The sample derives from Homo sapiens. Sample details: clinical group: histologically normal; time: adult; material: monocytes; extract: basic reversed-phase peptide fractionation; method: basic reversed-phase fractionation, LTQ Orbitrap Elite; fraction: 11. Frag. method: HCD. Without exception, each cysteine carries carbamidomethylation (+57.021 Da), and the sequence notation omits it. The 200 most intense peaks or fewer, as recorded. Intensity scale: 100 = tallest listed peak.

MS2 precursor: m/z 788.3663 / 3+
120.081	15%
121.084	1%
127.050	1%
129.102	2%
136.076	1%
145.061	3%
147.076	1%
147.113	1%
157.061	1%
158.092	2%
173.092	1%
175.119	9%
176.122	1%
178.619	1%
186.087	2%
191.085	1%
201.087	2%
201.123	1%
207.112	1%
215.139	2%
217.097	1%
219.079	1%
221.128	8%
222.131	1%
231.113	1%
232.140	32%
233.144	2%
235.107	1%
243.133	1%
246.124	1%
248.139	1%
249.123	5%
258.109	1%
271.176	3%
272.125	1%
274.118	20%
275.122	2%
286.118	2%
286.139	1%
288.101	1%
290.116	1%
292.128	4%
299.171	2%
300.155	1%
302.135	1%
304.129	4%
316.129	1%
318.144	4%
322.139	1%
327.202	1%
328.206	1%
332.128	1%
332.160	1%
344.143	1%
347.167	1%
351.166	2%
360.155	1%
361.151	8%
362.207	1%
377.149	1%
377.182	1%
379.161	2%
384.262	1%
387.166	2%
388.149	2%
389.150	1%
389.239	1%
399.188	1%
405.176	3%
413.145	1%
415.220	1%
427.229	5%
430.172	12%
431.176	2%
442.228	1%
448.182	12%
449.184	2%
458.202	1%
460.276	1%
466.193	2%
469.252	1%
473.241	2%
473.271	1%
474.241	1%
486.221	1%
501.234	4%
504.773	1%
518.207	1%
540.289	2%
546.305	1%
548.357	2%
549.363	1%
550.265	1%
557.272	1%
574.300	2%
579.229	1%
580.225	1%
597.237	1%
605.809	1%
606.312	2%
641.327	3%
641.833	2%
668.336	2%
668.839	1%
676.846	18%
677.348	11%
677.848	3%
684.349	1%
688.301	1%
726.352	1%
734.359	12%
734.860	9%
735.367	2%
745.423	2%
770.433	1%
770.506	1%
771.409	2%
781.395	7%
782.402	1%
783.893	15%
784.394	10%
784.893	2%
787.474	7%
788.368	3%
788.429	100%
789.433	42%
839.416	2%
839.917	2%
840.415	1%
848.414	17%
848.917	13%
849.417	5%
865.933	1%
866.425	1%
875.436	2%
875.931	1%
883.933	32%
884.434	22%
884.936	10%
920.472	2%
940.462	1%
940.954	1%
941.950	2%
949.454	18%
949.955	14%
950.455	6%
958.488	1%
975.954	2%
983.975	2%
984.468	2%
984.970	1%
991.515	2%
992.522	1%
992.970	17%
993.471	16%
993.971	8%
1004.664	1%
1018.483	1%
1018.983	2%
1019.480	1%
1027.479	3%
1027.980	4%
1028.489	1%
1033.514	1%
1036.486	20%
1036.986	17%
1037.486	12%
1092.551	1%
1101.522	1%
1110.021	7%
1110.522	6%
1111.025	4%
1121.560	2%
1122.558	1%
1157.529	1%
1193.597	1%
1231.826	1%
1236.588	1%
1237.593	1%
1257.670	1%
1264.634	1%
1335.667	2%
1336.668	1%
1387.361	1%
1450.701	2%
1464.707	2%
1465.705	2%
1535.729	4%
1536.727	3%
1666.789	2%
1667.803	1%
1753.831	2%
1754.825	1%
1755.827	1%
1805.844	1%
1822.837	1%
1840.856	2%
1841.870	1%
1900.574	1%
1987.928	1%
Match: [+43.0058]-TFSSMAEVDAAMAARPHSIDGR
Match confidence: secure
Mass error: -1.0 ppm
Matched intensity: 62%
Bond coverage: 19 of 21
Source protein: Heterogeneous nuclear ribonucleoproteins A2/B1 (HNRNPA2B1, P22626)
Residues: 68-89
Organism: Homo sapiens
Residues the ladder does not order: H17-I19
Ion assignments: 120.081 immonium F, 121.084 immonium F isotope, 145.061 b1, 158.092 y1-NH3, 173.092 AE-CO internal, 175.119 y1, 176.122 y1 isotope, 191.085 SM-CO internal, 201.087 AE internal, 201.123 SI internal, 207.112 FS-CO internal, 217.097 FS-H2O internal, 219.079 SM internal, 232.140 y2, 233.144 y2 isotope, 235.107 FS internal, 258.109 DAA internal, 274.118 b2-H2O, 275.122 b2-H2O isotope, 286.139 VDA internal, 290.116 SMA internal, 292.128 b2, 300.155 AEV internal, 304.129 FSS-H2O internal, 322.139 FSS internal, 332.128 MAE internal, 344.143 EVD internal, 347.167 y3, 351.166 a3, 361.151 b3-H2O, 377.149 SSMA internal, 379.161 b3, 389.150 DAAM internal, 448.182 b4-H2O, 449.184 b4-H2O isotope, 466.193 b4, 469.252 y8²⁺, 504.773 y9²⁺, 540.289 y10²⁺, 550.265 PHSID internal, 579.229 b5-H2O, 597.237 b5, 605.809 y11²⁺, 606.312 y11²⁺ isotope, 641.327 y12²⁺, 641.833 y12²⁺ isotope, 668.336 y13-NH3²⁺, 668.839 y13-NH3²⁺ isotope, 676.846 y13²⁺, 677.348 y13²⁺ isotope, 677.848 y13²⁺ 2nd isotope, 684.349 y6, 734.359 y14²⁺, 734.860 y14²⁺ isotope, 735.367 y14²⁺ 2nd isotope, 781.395 y7, 782.402 y7 isotope, 783.893 y15²⁺, 784.394 y15²⁺ isotope, 784.893 y15²⁺ 2nd isotope, 788.368 prec³⁺, 839.416 y16-H2O²⁺, 839.917 y16-H2O²⁺ isotope, 840.415 y16-H2O²⁺ 2nd isotope, 848.414 y16²⁺, 848.917 y16²⁺ isotope, 849.417 y16²⁺ 2nd isotope, 883.933 y17²⁺, 884.434 y17²⁺ isotope, 884.936 y17²⁺ 2nd isotope, 920.472 y8-NH3, 949.454 y18²⁺, 949.955 y18²⁺ isotope, 950.455 y18²⁺ 2nd isotope, 991.515 y9-NH3, 992.522 y9-NH3 isotope, 992.970 y19²⁺, 993.471 y19²⁺ isotope, 993.971 y19²⁺ 2nd isotope, 1027.479 y20-H2O²⁺, 1027.980 y20-NH3²⁺, 1028.489 y20-NH3²⁺ isotope, 1036.486 y20²⁺, 1036.986 y20²⁺ isotope, 1037.486 y20²⁺ 2nd isotope, 1110.021 y21²⁺, 1110.522 y21²⁺ isotope, 1111.025 y21²⁺ 2nd isotope, 1335.667 y13-NH3, 1336.668 y13-NH3 isotope